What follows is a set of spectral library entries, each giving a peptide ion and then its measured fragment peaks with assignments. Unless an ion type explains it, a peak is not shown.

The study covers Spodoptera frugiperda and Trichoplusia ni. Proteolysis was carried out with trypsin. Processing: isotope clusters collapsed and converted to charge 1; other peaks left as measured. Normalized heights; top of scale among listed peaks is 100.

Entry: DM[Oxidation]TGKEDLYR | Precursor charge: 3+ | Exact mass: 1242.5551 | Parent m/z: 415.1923
|m/e|intensity %|assignment|
|:---|:---|:---|
|136.076|100|Imm-Y|
|175.119|13|y1|
|199.072|5|b2-CH4SO|
|321.157|5|y2-NH3|
|338.183|32|y2|
|412.219|5|y6 2+|
|451.267|27|y3|
|491.256|7|y8 2+|
|566.294|28|y4|
|677.329|7|y5-H2O|
|695.336|48|y5|
|880.453|22|y7|
|963.487|13|y8-H2O|
Confidence in the match: high

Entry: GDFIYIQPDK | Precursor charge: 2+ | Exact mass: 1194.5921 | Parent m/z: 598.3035
|m/e|intensity %|assignment|
|:---|:---|:---|
|120.081|65|Imm-F|
|129.103|4|y1-H2O|
|136.076|5|Imm-Y|
|147.113|6|y1|
|173.057|4|b2|
|213.086|3|int(PD)|
|233.165|16|int(FI-CO)|
|242.151|3|int(IQ)|
|249.160|8|int(IY-CO)|
|261.160|6|int(FI)|
|262.140|7|y2|
|277.155|8|int(IY)|
|292.128|3|a3|
|302.113|3|b3-H2O|
|320.124|39|b3|
|341.182|5|y3-H2O|
|359.193|84|y3|
|405.214|13|a4|
|433.209|5|b4|
|469.241|13|y4-H2O|
|470.226|24|y4-NH3|
|487.250|9|y4|
|568.276|3|a5|
|596.273|2|b5|
|600.335|22|y5|
|763.399|100|y6|
|876.484|31|y7|
|1023.543|4|y8|
Confidence in the match: high

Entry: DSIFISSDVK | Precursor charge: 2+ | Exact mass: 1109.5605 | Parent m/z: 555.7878
|m/e|intensity %|assignment|
|:---|:---|:---|
|120.081|40|Imm-F|
|129.102|17|y1-H2O|
|130.086|5|y1-NH3|
|147.113|11|y1|
|173.129|37|int(SI-CO)|
|185.053|3|b2-H2O|
|201.124|14|int(SI)|
|203.066|6|b2|
|233.165|12|int(IF-CO)|
|246.181|7|y2|
|261.160|7|int(IF)|
|298.140|34|b3-H2O|
|316.150|7|b3|
|445.205|4|b4-H2O|
|448.240|5|y4|
|535.272|34|y5|
|648.357|44|y6|
|795.423|100|y7|
Confidence in the match: high

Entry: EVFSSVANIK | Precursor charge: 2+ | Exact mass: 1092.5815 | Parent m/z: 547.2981
|m/e|intensity %|assignment|
|:---|:---|:---|
|120.081|65|Imm-F|
|129.102|7|y1-H2O|
|147.113|6|y1|
|201.124|92|a2|
|207.112|18|int(FS-CO)|
|211.108|11|b2-H2O|
|229.118|27|b2|
|235.108|13|int(FS)|
|258.145|9|int(SVA)|
|260.198|3|y2|
|358.176|13|b3-H2O|
|374.241|16|y3|
|445.211|4|b4-H2O|
|445.277|33|y4|
|544.343|18|y5|
|631.378|55|y6|
|718.409|91|y7|
|847.466|10|y8-H2O|
|865.479|100|y8|
Confidence in the match: high